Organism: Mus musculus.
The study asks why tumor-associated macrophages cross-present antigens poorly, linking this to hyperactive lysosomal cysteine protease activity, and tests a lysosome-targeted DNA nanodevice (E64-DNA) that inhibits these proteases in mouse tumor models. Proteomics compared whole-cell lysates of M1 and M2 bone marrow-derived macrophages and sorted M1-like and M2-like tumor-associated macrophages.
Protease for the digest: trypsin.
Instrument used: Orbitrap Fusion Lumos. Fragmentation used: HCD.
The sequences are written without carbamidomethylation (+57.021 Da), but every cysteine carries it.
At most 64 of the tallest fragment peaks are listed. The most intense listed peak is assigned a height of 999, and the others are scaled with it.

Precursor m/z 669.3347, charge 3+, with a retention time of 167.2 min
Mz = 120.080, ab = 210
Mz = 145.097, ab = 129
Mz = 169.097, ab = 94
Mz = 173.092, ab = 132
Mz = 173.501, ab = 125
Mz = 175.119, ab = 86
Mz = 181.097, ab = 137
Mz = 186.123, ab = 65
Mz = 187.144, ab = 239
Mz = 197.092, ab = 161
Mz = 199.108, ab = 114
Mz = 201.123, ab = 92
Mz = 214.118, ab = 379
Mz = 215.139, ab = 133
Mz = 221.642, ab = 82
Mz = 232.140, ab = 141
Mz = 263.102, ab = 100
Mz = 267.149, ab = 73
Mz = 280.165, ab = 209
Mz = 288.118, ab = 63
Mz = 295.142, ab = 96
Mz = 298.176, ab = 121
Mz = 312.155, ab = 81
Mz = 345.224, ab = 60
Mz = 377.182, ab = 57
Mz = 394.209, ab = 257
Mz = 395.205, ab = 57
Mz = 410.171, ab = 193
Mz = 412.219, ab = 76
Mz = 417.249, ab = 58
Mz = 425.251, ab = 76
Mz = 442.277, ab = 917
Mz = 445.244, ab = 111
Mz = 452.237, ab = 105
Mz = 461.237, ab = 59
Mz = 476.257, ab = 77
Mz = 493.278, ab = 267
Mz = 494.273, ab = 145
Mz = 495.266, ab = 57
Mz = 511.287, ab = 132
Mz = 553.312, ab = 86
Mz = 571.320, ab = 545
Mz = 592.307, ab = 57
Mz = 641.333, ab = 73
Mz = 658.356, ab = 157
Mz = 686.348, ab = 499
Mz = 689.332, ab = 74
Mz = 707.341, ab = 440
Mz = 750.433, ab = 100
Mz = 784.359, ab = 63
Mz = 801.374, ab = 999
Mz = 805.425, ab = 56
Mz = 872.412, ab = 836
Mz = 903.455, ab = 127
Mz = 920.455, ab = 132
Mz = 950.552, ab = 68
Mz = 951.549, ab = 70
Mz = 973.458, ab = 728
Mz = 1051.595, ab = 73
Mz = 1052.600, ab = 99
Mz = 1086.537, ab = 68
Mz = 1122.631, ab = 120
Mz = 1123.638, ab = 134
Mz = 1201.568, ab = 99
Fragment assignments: 175.119 (y1); 232.140 (y2); 345.224 (y3); 442.277 (y4); 221.642 (y4^2+); 571.320 (y5); 686.348 (y6); 801.374 (y7); 872.412 (y8); 973.458 (y9); 1086.537 (y10); 1201.568 (y11); 214.118 (b2); 412.219 (b4); 511.287 (b5); 658.356 (b6); 805.425 (b7); 920.455 (b8); 425.251 (y4-NH3); 553.312 (y5-H2O); 197.092 (b2-NH3); 394.209 (b4-H2O); 493.278 (b5-H2O); 641.333 (b6-NH3); 186.123 (a2); 145.097 (int TA-CO); 173.092 (int TA); 181.097 (int PT-H2O); 187.144 (int IT-CO); 199.108 (int PT); 201.123 (int TV); 215.139 (int IT); 263.102 (int FD); 267.149 (int FF-CO); 280.165 (int PTV-H2O); 288.118 (int TAD); 295.142 (int FF); 298.176 (int PTV); 410.171 (int FFD); 445.244 (int PTVF); 707.341 (int PTVFFD); 120.080 (imm. F)
Shortlist: {"VNPTVFFDITADDEPLGR": 0.99}
Theoretical neutral mass: 2004.9793 Da | Matched intensity: 83% | Cleavages seen: 15 of 17 | Source protein: Peptidyl-prolyl cis-trans isomerase A (Ppia, P17742) | Taxon: Mus musculus | Precursor neutral mass: 2004.982 Da | Residues the ladder does not order: V1-N2, P3-T4